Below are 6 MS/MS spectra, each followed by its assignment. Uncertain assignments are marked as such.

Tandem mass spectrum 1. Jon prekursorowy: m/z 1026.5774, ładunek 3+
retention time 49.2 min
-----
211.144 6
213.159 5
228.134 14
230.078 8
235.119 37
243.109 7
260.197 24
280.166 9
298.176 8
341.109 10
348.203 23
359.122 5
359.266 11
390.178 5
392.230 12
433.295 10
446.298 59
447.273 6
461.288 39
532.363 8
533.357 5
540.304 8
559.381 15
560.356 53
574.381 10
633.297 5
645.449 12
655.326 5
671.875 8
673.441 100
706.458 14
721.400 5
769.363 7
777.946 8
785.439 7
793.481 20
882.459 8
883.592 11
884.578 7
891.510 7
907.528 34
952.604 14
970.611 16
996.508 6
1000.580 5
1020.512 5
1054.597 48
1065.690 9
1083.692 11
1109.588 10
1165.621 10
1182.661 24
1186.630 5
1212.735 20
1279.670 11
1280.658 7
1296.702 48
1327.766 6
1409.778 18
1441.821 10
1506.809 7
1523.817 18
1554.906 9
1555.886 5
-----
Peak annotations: y2 = 260.197, y3 = 359.266, y4 = 446.298, y5 = 559.381, y6 = 706.458, y7 = 793.481, y8 = 907.528, y9 = 1054.597, y10 = 1182.661, y11 = 1296.702, y12 = 1409.778, y13 = 1523.817, b2 = 213.159, b4 = 447.273, b5 = 560.356, b6 = 673.441, b8 = 883.592, b9 = 970.611, b10 = 1083.692, b11 = 1212.735, b12 = 1327.766, b13 = 1441.821, b13++ = 721.400, b14 = 1554.906, b14++ = 777.946, b16++ = 891.510, b21++ = 1186.630, y10-NH3 = 1165.621, y11-NH3 = 1279.670, y13-NH3 = 1506.809, b9-H2O = 952.604, b10-H2O = 1065.690, a5 = 532.363, a6 = 645.449, internal LP = 211.144, internal NL = 228.134, internal N[Deamidated]N = 230.078, internal PH = 235.119, internal NQ = 243.109, internal PLS-H2O = 280.166, internal PLS = 298.176, internal EN[Deamidated]N-H2O = 341.109, internal LPH = 348.203, internal EN[Deamidated]N = 359.122, internal NQF = 390.178, internal LPHL = 461.288, internal PLSIE = 540.304, internal PLSIEN[Deamidated] = 655.326
Peptide call: VLPHLIPLSIEN[Deamidated]NLNLNQFNSFISVIK, probability 0.90; or VLPHLIPLSIENN[Deamidated]LNLNQFNSFISVIK, probability 0.10
The site of the modification is ambiguous.

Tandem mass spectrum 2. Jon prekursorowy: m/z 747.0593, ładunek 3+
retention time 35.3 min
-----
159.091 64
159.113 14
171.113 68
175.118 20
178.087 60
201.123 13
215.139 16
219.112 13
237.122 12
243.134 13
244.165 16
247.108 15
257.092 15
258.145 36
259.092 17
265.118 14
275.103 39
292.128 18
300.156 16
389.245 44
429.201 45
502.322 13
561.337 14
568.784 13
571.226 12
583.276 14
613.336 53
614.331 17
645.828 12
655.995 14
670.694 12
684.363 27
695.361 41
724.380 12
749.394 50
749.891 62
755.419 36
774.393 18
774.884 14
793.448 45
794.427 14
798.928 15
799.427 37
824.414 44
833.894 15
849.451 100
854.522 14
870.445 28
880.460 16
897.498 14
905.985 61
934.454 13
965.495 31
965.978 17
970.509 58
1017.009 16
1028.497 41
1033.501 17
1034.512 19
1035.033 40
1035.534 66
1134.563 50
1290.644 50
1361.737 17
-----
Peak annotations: y3 = 389.245, y4 = 502.322, y6 = 793.448, y12++ = 749.394, y13++ = 798.928, y14++ = 849.451, y15++ = 905.985, y16++ = 970.509, y17++ = 1035.033, b2 = 171.113, b3 = 300.156, b4 = 429.201, y2-H2O = 258.145, b7-H2O = 724.380, y12++ isotope = 749.891, y17++ isotope = 1035.534
Peptide call: GLEEITVHNKD[Dehydrated]EVYQILEK, probability 0.75; or GLEEITVHNKDE[Dehydrated]VYQILEK, probability 0.10
The site of the modification is ambiguous.

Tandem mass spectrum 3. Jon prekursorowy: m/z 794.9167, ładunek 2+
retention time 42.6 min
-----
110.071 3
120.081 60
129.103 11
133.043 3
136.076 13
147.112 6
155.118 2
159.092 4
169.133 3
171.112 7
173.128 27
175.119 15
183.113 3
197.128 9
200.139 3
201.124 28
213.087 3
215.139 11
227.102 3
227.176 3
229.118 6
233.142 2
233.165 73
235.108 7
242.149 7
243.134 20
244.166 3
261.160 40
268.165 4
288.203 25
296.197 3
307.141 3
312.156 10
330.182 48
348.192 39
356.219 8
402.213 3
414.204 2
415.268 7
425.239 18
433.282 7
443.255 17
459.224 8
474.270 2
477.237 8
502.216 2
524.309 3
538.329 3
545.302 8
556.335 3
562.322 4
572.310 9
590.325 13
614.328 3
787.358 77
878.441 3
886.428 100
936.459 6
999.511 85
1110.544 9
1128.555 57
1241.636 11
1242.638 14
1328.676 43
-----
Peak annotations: y1 = 175.119, y2 = 288.203, y4 = 474.270, y7 = 787.358, y8 = 886.428, y9 = 999.511, y10 = 1128.555, y11 = 1241.636, y12 = 1328.676, b2 = 261.160, b3 = 348.192, b5 = 590.325, y10-H2O = 1110.544, b3-H2O = 330.182, b5-H2O = 572.310, a2 = 233.165, a5 = 562.322, internal SL-CO = 173.128, internal SL-H2O = 183.113, internal SL = 201.124, internal LE-CO = 215.139, internal FS = 235.108, internal LE = 243.134, internal LEL = 356.219, internal FSLE = 477.237, imm F = 120.081, y11 isotope = 1242.638
Peptide call: LFSLELVD[Dehydrated]ESGEIR, probability 0.70; or LFSLELVDES[Dehydrated]GEIR, probability 0.10; or LFSLELVDE[Dehydrated]SGEIR, probability 0.10
The site of the modification is ambiguous.

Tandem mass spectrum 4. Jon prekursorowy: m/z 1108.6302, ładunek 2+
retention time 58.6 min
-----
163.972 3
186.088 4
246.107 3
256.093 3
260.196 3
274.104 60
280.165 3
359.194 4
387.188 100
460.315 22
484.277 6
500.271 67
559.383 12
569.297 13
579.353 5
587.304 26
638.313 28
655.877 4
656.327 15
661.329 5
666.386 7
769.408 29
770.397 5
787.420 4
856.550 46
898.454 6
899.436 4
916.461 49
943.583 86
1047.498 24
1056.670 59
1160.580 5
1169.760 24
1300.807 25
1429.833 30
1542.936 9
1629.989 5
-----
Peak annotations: y2 = 260.196, y4 = 460.315, y5 = 559.383, y8 = 856.550, y9 = 943.583, y10 = 1056.670, y11 = 1169.760, y12 = 1300.807, y13 = 1429.833, y14 = 1542.936, b2 = 274.104, b3 = 387.188, b4 = 500.271, b5 = 587.304, b7 = 787.420, b8 = 916.461, b9 = 1047.498, b10 = 1160.580, b2-H2O = 256.093, b5-H2O = 569.297, b6-H2O = 656.327, b7-H2O = 769.408, b8-H2O = 898.454, a2 = 246.107, a3 = 359.194, internal PTVVS = 484.277
Peptide call: [Carbamidomethyl]-TDLLSSLEMILSPTVVSILK, probability 0.75

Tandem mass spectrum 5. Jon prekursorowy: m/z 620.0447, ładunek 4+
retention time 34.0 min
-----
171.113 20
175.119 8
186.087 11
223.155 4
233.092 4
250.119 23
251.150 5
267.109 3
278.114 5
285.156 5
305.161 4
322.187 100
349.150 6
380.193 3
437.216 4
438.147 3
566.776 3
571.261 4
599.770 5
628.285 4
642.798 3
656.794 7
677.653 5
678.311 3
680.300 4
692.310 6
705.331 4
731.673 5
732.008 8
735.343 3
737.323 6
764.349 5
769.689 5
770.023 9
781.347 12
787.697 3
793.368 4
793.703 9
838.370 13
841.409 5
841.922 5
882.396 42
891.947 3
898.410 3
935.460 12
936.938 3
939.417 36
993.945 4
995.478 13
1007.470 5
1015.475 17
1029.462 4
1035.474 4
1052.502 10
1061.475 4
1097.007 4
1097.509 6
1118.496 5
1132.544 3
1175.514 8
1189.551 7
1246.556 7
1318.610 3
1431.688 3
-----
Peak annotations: none
Peptide call: unidentified

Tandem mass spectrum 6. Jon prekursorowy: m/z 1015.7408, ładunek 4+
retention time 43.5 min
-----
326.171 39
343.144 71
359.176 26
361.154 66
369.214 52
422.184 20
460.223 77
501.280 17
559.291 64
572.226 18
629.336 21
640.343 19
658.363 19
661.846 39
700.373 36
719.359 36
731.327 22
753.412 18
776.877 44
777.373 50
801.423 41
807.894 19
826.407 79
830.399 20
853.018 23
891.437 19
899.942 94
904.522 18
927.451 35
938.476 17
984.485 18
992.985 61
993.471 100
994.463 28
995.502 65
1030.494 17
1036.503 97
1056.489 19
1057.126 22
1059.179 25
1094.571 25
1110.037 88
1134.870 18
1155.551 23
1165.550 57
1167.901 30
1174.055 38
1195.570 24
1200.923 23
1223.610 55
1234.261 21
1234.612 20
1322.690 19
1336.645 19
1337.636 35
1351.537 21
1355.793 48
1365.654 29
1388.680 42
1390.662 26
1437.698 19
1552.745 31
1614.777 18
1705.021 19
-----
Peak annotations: y4 = 501.280, y5 = 629.336, y6 = 700.373, y7 = 801.423, y8 = 938.476, y23++ = 1365.654, y28+++ = 1134.870, y29+++ = 1167.901, y30+++ = 1200.923, b3 = 361.154, b4 = 460.223, b5 = 559.291, b6 = 658.363, b3-H2O = 343.144, b6-H2O = 640.343, b26-H2O++ = 1552.745, internal PEV = 326.171, internal C[Carbamidomethyl]VV = 359.176
Peptide call: VTC[Carbamidomethyl]VVVDISK[Glutaryl]DDPEVQFSWFVDDVEVHTAQTQPR, probability 0.25

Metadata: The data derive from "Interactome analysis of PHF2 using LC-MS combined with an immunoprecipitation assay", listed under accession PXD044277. The analysed material came from Homo sapiens. The study seeks proteins that interact with the histone demethylase PHF2 in liver cancer cells. HepG2 cells expressing Flag/SBP-tagged PHF2 were lysed, and PHF2 complexes were pulled down with either anti-Flag or streptavidin affinity beads, then identified by LC-MS/MS. Experimental condition: strain: HepG2; material: cells; genotype: overexpression of Flag/SBP-tagged PHF2; extract: anti-Flag affinity pull-down; treatment: bait: Flag/SBP-PHF2. Proteolysis was carried out with trypsin. For these measurements the instrument was Q Exactive and fragmentation was done by HCD.